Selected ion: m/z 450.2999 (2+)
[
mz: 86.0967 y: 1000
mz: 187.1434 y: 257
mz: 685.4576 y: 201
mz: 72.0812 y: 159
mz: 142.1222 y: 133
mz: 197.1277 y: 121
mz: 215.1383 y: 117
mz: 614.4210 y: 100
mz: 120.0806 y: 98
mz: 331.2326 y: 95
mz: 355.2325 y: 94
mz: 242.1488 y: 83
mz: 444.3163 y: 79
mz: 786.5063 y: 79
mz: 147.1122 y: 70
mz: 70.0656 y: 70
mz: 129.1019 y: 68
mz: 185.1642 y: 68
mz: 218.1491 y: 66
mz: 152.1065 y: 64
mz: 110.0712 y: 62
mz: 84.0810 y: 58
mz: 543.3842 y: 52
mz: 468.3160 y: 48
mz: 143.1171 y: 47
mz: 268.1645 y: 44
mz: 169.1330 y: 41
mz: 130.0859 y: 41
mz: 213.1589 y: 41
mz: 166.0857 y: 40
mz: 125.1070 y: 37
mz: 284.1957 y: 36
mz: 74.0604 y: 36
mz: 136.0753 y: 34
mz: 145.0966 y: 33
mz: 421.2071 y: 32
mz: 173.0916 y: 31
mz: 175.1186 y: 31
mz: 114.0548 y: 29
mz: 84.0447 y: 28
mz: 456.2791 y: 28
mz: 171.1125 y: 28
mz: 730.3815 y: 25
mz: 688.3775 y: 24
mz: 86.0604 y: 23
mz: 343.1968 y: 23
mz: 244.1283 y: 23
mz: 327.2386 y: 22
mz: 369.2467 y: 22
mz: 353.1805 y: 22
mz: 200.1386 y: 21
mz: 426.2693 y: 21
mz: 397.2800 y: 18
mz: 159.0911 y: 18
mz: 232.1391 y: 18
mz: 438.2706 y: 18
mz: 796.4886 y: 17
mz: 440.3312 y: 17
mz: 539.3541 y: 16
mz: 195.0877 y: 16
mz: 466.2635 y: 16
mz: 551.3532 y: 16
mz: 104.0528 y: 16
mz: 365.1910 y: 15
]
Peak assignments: 147.1122 y1 +K | 218.1491 y2 +A | 331.2326 y3 +L | 444.3163 y4 +L | 543.3842 y5 +V | 614.4210 y6 +A | 685.4576 y7 +A | 786.5063 y8 +T | 215.1383 b2 +LT | 456.2791 b5 +AAV | 129.1019 y1-H2O | 130.0859 y1-NH3 | 200.1386 y2-H2O | 197.1277 b2-H2O | 268.1645 b3-H2O | 438.2706 b5-H2O | 551.3532 b6-H2O | 187.1434 a2 | 143.1171 internal AV-CO | 145.0966 internal TA-CO | 171.1125 internal AV | 173.0916 internal TA | 185.1642 internal VL-CO | 213.1589 internal VL | 242.1488 internal AAV | 244.1283 internal TAA | 284.1957 internal AVL | 343.1968 internal TAAV | 355.2325 internal AAVL | 397.2800 internal AVLL | 72.0812 V immonium | 74.0604 T immonium | 84.0810 K-NH3 immonium | 86.0967 L/I immonium
Peptide call: LTAAVLLAK (confident)
Calculated mass: 898.5852 Da; Intensity explained: 75%; Backbone bonds with an ion: 8 of 8; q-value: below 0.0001; Protein's organism: Mus musculus; Observed mass: 898.585 Da; Residues the ladder does not order: none

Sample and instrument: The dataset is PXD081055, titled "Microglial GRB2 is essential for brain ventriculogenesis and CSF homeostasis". The specimen is from Mus musculus. The study asks how loss of the adaptor protein GRB2 in microglia affects brain development and cerebrospinal fluid homeostasis. Whole brains from control (Grb2 fl/fl) mice and hydrocephalic mice with microglia-specific Grb2 deletion (Cx3cr1-Cre Grb2 fl/fl) were compared by label-free proteomics. Sample conditions: material: whole brain; genotype: wild type (Grb2 fl/fl control). Digestion protease: trypsin. The spectra come from Q Exactive Plus, and fragmentation was by HCD.